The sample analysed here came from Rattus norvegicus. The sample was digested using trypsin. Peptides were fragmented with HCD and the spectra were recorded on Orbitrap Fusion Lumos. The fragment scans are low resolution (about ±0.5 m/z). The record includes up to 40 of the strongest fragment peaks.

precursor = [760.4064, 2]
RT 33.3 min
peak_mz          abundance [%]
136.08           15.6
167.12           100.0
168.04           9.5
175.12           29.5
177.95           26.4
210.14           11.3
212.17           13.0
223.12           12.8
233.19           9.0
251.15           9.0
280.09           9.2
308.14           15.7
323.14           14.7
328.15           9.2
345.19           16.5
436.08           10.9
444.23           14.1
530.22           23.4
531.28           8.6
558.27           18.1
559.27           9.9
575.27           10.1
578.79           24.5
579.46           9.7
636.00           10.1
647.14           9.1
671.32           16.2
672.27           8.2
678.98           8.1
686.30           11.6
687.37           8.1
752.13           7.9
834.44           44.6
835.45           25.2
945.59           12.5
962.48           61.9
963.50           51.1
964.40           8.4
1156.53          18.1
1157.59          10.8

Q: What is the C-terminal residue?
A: That is arginine (R).

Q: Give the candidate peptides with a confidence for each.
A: YSLH[Carbamidomethyl]QYNIVGLR
Assignment confidence: 0.90
Lower-ranked matches: none in contention

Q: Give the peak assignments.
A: y1 = 175.12, y3 = 345.19, y4 = 444.23, y6 = 671.32, y7 = 834.44, y8 = 962.48, y9 = 1156.53, y9^2+ = 578.79, y11^2+ = 678.98, b2 = 251.15, b4 = 558.27, b5 = 686.30, y3-NH3 = 328.15, b2-H2O = 233.19, a2 = 223.12, a4 = 530.22, prec-NH3^2+ = 752.13, y6 isotope = 672.27, y7 isotope = 835.45, y9 isotope = 1157.59

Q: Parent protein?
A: Methylcrotonoyl-CoA carboxylase subunit alpha, mitochondrial (Mccc1, Q5I0C3), residues 449 to 460.

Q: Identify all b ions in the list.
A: b2, b4 and b5.

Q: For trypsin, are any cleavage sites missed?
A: Zero.